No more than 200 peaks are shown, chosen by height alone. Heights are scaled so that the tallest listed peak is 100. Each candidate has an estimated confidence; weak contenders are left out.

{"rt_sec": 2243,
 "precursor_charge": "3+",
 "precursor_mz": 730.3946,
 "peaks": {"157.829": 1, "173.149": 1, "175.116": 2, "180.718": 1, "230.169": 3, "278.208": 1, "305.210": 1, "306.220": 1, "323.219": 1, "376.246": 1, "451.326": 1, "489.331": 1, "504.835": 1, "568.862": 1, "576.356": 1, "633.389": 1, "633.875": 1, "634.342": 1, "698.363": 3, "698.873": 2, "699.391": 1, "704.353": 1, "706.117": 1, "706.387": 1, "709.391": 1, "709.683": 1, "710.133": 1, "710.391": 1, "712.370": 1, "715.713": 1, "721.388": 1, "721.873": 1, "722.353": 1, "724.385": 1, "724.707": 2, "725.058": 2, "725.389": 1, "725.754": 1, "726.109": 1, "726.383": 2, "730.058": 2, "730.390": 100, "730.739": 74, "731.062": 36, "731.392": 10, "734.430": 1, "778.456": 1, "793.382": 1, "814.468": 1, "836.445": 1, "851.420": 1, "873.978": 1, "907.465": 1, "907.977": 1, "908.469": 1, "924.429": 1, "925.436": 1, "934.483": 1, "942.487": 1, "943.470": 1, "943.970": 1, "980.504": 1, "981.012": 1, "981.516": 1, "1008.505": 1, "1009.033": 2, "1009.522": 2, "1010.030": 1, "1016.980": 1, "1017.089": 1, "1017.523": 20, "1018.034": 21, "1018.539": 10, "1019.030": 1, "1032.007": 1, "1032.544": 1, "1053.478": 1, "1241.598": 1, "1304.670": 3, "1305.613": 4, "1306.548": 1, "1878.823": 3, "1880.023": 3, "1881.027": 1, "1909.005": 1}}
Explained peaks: y1 +R (175.12); y7 (722.35); y8 +A (793.38); y9 +M (924.43); y10 +E (1053.48); y14++ (907.47); b1 +[+304.2071]-A (376.25); b2 +L (489.33); b3 +S (576.36); b4++ +K[+304.2071] (504.84); b5++ +Q (568.86); b6++ +E (633.39); b8++ +MA (734.43); p-H2O+++ (724.39); p-NH3+++ (724.71); p+++ (730.39); whole tag (305.21); y9 isotope (925.44)
Leading candidate: [+304.2071]-ALSK[+304.2071]QEMASASSSQR (prob. 99%)
Mods: a TMTpro tag on the N-terminus and a TMTpro tag on K4 | Monoisotopic mass: 2188.1767 Da | Cleavages seen: 9 of 14 | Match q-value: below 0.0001 | Precursor neutral mass: 2188.162 Da | Residues the ladder does not order: S9-Q14

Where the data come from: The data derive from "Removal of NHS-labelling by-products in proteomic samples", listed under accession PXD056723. The study's record names Homo sapiens and Bos taurus. Recorded for this sample: strain: Expi293; material: cell line tryptic peptides; treatment: Tris quench. Digestion was done with trypsin. Mass spectrometer: Orbitrap Ascend. Fragmentation method: HCD.